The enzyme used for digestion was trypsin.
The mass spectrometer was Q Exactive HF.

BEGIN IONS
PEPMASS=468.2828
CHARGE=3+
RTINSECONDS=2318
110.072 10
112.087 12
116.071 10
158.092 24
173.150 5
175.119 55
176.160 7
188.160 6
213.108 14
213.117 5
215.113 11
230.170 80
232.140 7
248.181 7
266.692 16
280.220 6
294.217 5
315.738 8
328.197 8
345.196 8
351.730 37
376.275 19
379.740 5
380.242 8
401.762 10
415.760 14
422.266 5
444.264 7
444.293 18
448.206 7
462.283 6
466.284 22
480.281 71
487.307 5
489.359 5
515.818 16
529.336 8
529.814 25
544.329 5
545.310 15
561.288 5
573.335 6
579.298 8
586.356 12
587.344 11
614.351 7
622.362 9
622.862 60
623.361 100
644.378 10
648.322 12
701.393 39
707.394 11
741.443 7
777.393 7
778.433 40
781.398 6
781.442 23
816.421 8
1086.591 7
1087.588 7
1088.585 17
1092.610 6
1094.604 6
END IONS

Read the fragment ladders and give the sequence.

A neutral mass of 1401.827 Da follows from the precursor at m/z 468.2828 with charge 3+.

y fragments, read from the C-terminus, starting with one water and one proton (19.018):
y1 175.119: +156.101 = R
y2 232.140: +57.021 = G
y4 444.293: +212.153 = a gap that fits L/I + V (order open)
y5 573.335: +129.042 = E
y6 644.378: +71.043 = A
y7 701.393: +57.015 = G
y8 816.421: +115.028 = D
Intact peptide (MH+) less the final y ion: 586.41 = K(+229.16) with the terminal +229.16

From these steps alone: (tmt)-K(tmt)DGAE{212.153}GR.

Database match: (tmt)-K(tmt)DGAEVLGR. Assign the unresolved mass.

212.153: VL, 212.152 by calculation
Whole peptide: calculated 1401.835 Da, measured 1401.827.

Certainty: firm, 99%
Assignments: immonium R-NH3 = 112.087, y1-NH3 = 158.092, y1 = 175.119, y2-NH3 = 215.113, cleaved tag = 230.170, y2 = 232.140, b1++ = 294.217, y3-NH3 = 328.197, b2++ = 351.730, b3++ = 380.242, b4++ = 415.760, y4 = 444.293, prec-H2O+++ = 462.283, b5++ = 480.281, b6++ = 529.814, y5 = 573.335, b7++ = 586.356, y6 = 644.378, y7 = 701.393, y8 = 816.421